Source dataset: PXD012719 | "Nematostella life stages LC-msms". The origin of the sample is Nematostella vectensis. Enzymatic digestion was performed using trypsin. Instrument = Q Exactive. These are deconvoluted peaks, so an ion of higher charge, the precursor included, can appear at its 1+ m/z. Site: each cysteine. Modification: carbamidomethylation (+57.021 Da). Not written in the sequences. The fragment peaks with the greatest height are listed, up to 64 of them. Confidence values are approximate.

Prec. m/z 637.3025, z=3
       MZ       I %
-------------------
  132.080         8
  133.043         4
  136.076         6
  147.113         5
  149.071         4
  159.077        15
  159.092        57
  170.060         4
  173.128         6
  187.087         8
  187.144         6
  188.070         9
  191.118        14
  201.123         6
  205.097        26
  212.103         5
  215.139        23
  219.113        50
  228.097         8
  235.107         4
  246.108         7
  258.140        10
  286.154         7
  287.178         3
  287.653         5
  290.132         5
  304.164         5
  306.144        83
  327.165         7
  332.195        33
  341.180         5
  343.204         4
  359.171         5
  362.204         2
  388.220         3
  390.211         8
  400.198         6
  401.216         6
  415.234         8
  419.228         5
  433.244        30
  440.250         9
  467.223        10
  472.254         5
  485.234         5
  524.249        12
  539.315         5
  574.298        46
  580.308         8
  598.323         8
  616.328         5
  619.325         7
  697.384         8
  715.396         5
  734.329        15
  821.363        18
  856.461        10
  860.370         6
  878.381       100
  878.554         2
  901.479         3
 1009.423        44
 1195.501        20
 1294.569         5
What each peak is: 147.113 y1 | 390.211 y3 | 574.298 y5 | 287.653 y5++ | 734.329 y6 | 821.363 y7 | 878.381 y8 | 1009.423 y9 | 1195.501 y10 | 1294.569 y11 | 159.077 b2 | 246.108 b3 | 616.328 b7 | 715.396 b8 | 901.479 b9 | 860.370 y8-H2O | 228.097 b3-H2O | 341.180 b4-H2O | 485.234 b6-H2O | 598.323 b7-H2O | 697.384 b8-H2O | 173.128 int(SL-CO) | 201.123 int(SL) | 286.154 int(VW) | 133.043 Imm-C(cam) | 159.092 Imm-W
First choice: SASLSGIVWMGSCPSGWK (very high)
PTMs: only the fixed ones
Elemental formula: C84H128N22O25S2
Theoretical neutral mass: 1908.8862 Da
Precursor error: -0.3 ppm
Cleavages seen: 11 of 17
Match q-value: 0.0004
Precursor neutral mass: 1908.886 Da
Order taken from the database: S1-A2, L4-I7, P14-S15, G16-W17